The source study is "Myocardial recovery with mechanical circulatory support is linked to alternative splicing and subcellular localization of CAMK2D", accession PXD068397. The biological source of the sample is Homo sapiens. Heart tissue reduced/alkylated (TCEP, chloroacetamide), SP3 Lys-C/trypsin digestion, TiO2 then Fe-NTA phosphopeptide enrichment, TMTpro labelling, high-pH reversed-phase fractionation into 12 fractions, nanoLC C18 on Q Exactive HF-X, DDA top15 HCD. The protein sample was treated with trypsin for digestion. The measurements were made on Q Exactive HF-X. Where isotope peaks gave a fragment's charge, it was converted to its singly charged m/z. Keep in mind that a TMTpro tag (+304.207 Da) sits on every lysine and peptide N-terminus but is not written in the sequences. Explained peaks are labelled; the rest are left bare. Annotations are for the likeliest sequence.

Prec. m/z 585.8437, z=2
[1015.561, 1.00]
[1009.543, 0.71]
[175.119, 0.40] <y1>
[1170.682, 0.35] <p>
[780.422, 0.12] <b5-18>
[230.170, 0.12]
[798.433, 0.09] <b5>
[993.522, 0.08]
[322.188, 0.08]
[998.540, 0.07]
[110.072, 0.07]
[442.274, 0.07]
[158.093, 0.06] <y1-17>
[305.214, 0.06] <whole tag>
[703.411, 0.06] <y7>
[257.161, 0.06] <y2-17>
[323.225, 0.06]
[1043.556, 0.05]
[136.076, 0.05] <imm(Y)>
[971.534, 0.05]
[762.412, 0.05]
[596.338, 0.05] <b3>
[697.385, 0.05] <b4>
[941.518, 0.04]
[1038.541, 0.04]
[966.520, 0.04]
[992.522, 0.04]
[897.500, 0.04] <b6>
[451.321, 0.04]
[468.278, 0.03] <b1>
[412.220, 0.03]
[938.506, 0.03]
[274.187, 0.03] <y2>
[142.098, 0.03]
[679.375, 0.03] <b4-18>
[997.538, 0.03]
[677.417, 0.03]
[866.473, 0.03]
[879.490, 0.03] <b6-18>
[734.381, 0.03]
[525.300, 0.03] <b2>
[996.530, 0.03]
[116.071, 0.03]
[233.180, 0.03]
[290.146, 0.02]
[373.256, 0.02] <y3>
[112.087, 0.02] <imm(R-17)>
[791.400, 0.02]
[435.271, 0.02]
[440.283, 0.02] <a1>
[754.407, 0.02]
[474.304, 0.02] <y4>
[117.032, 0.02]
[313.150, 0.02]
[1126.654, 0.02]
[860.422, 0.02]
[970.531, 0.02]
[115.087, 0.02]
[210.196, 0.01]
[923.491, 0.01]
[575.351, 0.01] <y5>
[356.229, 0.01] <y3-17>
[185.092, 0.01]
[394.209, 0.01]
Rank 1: YGATTVVR
Assignment confidence: 99%
Calculated monoisotopic mass: 1169.6729 Da
Explained intensity: 34%
Bonds covered: 7 of 7
Organism: Homo sapiens
Precursor neutral mass: 1169.673 Da